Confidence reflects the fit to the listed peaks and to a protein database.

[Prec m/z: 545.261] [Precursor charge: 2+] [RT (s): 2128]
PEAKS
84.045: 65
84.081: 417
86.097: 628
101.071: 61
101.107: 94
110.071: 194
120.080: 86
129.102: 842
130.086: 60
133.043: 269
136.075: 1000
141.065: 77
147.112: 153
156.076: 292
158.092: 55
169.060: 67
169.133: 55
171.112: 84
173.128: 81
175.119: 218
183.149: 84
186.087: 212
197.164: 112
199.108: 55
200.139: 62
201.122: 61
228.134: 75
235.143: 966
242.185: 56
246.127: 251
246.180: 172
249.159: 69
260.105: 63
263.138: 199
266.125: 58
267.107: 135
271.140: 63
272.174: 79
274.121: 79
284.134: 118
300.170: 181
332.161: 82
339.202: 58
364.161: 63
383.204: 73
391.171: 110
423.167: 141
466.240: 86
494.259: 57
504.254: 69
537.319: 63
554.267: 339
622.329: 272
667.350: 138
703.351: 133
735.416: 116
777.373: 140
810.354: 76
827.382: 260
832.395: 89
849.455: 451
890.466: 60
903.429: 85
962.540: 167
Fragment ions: 156.08 -> y1; 284.13 -> y2; 383.20 -> y3; 554.27 -> y5; 667.35 -> y6; 827.38 -> y7; 263.14 -> b2; 423.17 -> b3; 266.13 -> y2-H2O; 267.11 -> y2-NH3; 810.35 -> y7-NH3; 235.14 -> a2; 171.11 -> int. IG; 200.14 -> int. VQ-CO; 228.13 -> int. VQ; 246.13 -> int. C[+57.0215]I-CO; 260.11 -> int. VC[+57.0215]; 271.14 -> int. GNV; 274.12 -> int. C[+57.0215]I; 84.05 -> immonium Q-NH3; 86.10 -> immonium L/I; 101.07 -> immonium Q; 110.07 -> immonium H; 133.04 -> immonium C(cam); 136.08 -> immonium Y
Assignment: YVC[+57.0215]IGNVQH
Probability: 99%
Mods: carbamidomethylation on C3 | Source protein: Aldehyde dehydrogenase domain-containing protein (100117954, A0A7M7TBB3) | Observed mass: 1088.507 Da | Order taken from the database: Y1-V2, G5-N6
Probably co-isolated: KINLGVGAYR, charge 2, m/z 545.82; its peaks: 175.12 -> y1; 242.19 -> b2; 466.24 -> y4; 622.33 -> y6; 735.42 -> y7; 849.46 -> y8; 962.54 -> y9

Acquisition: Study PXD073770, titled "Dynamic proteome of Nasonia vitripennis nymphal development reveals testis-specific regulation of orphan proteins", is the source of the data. Biological source: Nasonia vitripennis. Protease for the digest: trypsin. The instrument used was Q Exactive HF.